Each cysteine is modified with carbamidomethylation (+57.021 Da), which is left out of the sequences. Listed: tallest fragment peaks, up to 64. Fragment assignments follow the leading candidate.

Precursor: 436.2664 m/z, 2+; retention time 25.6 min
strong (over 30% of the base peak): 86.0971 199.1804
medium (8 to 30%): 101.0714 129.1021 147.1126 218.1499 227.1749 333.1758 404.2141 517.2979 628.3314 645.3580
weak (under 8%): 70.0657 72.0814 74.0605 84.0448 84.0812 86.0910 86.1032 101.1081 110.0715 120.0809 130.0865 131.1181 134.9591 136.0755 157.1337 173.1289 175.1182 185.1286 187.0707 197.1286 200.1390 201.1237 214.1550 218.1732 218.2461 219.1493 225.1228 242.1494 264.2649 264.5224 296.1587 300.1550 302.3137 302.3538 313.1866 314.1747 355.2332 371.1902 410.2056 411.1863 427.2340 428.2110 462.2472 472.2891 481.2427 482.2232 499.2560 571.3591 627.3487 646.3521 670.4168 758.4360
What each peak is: 86.0971 immonium L/I, 199.1804 a2, 218.1499 y2, 101.0714 immonium Q, 628.3314 y6-NH3, 404.2141 y4, 517.2979 y5, 645.3580 y6, 227.1749 b2, 129.1021 y1-H2O, 147.1126 y1, 333.1758 y3, 242.1494 int LQ, 627.3487 y6-H2O, 314.1747 y6-H2O++, 84.0448 immonium Q-NH3, 201.1237 y2-NH3, 355.2332 b3, 758.4360 y7, 84.0812 immonium K-NH3, 200.1390 y2-H2O, 214.1550 int LQ-CO, 130.0865 y1-NH3, 428.2110 int QIAD, 157.1337 int IA-CO, 300.1550 int IAD, 187.0707 int AD, 185.1286 int IA, 101.1081 immonium K, 313.1866 int QIA, 371.1902 int IADA
Best candidate: LLQIADAK (near certain)
Modified residues: none; Monoisotopic mass: 870.5175 Da; Share of listed intensity explained: 81%; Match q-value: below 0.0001; Source protein: 60S ribosomal protein L7a (QR46_2865, A0A132NTZ9); Location: 91-98; Observed mass: 870.518 Da

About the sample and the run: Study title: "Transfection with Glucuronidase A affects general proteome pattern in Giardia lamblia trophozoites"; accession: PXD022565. Sample: Giardia duodenalis assemblage B. Experimental condition: strain: WBC6; material: trophozoites; genotype: wild type (untransfected); medium: modified TYI-S-33. Digestion of the proteins employed trypsin. Instrument: Q Exactive HF (fragmentation by HCD).